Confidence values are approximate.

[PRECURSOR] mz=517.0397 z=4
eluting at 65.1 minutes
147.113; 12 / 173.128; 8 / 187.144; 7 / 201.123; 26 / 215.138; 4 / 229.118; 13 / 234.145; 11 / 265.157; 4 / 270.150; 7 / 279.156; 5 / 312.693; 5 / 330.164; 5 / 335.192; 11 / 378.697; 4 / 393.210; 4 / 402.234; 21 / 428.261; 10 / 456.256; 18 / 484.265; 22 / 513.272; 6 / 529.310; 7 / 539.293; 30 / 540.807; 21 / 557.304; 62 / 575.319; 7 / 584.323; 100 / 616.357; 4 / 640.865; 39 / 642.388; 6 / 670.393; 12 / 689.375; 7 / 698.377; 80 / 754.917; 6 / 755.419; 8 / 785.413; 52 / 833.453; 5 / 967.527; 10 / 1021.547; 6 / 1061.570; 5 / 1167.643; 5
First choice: ERGITIDISLWK(+42.05)FETSK
Reliability: highly likely, 85%
PTMs: trimethylation on K12
Mass error: +2.0 ppm
Matched intensity: 91%
Measured neutral mass: 2064.130 Da
Residues whose order the peaks leave open: E1-I4, W11-E14
Interpreted peaks: 147.11 = y1, 173.13 = int(IS-CO), 187.14 = int(IT-CO), 201.12 = int(IS), 215.14 = int(IT), 229.12 = int(ID), 234.15 = y2, 270.15 = b5-H2O++, 279.16 = b5++, 330.16 = int(TID), 335.19 = y3, 393.21 = b7++, 428.26 = a4, 456.26 = b4, 484.27 = y7++, 529.31 = a5, 539.29 = b5-H2O, 540.81 = y8++, 557.30 = b5, 575.32 = y9-H2O++, 584.32 = y9++, 640.87 = y10++, 642.39 = a6, 670.39 = b6, 689.38 = y11-H2O++, 698.38 = y11++, 754.92 = y12++, 755.42 = y12++ 13C, 785.41 = b7, 967.53 = y7, 1167.64 = y9

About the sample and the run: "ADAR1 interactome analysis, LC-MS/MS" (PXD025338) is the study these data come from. The material is from Homo sapiens. Experimental condition: strain: HEK-293T; material: cells. Proteins were digested with trypsin. Fragment spectra were generated by HCD and measured on Q Exactive.